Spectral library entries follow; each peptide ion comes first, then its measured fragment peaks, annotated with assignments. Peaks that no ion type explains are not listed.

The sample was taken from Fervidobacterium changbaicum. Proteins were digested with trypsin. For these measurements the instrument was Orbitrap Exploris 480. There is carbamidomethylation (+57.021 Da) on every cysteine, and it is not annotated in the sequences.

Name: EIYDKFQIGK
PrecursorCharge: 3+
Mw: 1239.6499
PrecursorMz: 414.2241
masses: [120.08,129.10,130.09,136.08,147.11,186.12,204.13,214.15,215.14,225.12,242.15,244.13,251.10,276.13,279.10,317.22,352.21,360.72,389.22,409.72,418.24,427.27,428.25,445.28,491.26,499.77,592.34,720.43,835.47]
heights: [29,18,3,100,5,2,10,2,10,2,2,2,2,6,2,4,2,3,2,3,6,1,2,1,2,5,6,4,3]
annotation: ["Imm-F","y1-H2O","y1-NH3","Imm-Y","y1","y2-H2O","y2","QI-CO internal","a2","b2-H2O","QI internal","DK internal","YD-CO internal","FQ internal","YD internal","y3","y6-NH3^2+","y6^2+","FQI internal","y7-NH3^2+","y7^2+","y4-H2O","y4-NH3","y4","y8-NH3^2+","y8^2+","y5","y6","y7"]
Confidence: confident, 99%

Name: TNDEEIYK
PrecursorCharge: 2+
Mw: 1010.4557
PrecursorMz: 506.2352
masses: [129.10,130.09,136.08,147.11,188.10,198.09,199.07,216.10,230.08,243.13,245.08,292.17,310.18,314.10,331.13,359.12,372.17,374.12,423.26,443.14,487.21,488.16,534.29,552.30,572.18,663.33,681.35,796.37,893.38,910.42]
heights: [100,37,52,77,13,13,11,37,7,7,15,10,100,8,9,6,8,50,29,7,10,14,9,26,8,13,23,60,29,33]
annotation: ["y1-H2O","y1-NH3","Imm-Y","y1","a2","b2-H2O","b2-NH3","b2","ND internal","EI internal","DE internal","y2-H2O","y2","b3-NH3","b3","NDE internal","EEI internal","DEE internal","y3","b4-NH3","DEEI internal","NDEE internal","y4-H2O","y4","b5-NH3","y5-H2O","y5","y6","y7-NH3","y7"]
Confidence: confident, 99%

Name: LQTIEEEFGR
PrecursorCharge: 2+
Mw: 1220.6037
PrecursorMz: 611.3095
masses: [120.08,158.09,175.12,187.14,214.16,215.14,225.12,232.14,242.15,325.19,326.17,343.20,362.18,379.21,508.25,545.76,637.29,766.34,879.42,962.45,980.47,1091.50,1108.53]
heights: [19,4,11,8,4,5,17,6,38,13,6,12,4,13,10,6,21,43,31,4,100,10,5]
annotation: ["Imm-F","y1-NH3","y1","TI-CO internal","a2","TI internal","b2-NH3","y2","b2","b3-H2O","b3-NH3","b3","y3-NH3","y3","y4","y9-H2O^2+","y5","y6","y7","y8-H2O","y8","y9-NH3","y9"]
Confidence: confident, 99%